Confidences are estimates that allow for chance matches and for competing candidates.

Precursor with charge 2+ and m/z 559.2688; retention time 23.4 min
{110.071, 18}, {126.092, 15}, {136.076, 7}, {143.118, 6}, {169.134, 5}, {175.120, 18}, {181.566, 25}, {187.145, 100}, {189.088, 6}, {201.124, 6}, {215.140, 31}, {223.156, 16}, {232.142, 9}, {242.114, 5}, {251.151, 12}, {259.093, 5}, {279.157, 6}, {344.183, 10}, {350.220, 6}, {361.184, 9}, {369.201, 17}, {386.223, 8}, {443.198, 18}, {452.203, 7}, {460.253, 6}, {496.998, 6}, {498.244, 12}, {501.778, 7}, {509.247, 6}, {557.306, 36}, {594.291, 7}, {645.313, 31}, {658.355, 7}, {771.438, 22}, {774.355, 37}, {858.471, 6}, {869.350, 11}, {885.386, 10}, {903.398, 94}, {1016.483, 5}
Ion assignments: 175.12 is y1 +R, 232.14 is y2 +G, 369.20 is y3 +H, 498.24 is y4 +E, 645.31 is y5 +F, 774.36 is y6 +E, 903.40 is y7 +E, 452.20 is y7++, 1016.48 is y8 +L, 215.14 is b2 +TL, 344.18 is b3 +E, 885.39 is y7-H2O, 443.20 is y7-H2O++, 187.15 is a2, 259.09 is int EE, 110.07 is immonium H
Peptide: TLEEFEHGR
Conf.: 99%
Other candidates: none found
Chemical formula: C48H72N14O17
Error: +2.7 ppm
Cleavages seen: 8 of 8
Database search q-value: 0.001
Protein match: Fatty acid synthase subunit alpha (FAS2, P19097)
Protein's organism: Saccharomyces cerevisiae
Precursor neutral mass: 1116.523 Da

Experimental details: The sample analysed here came from Saccharomyces cerevisiae. Sample conditions: material: cells; medium: medium lacking leucine and uracil. Protein digestion was performed with trypsin. The mass spectrometer used was Orbitrap Eclipse, with HCD as the fragmentation method.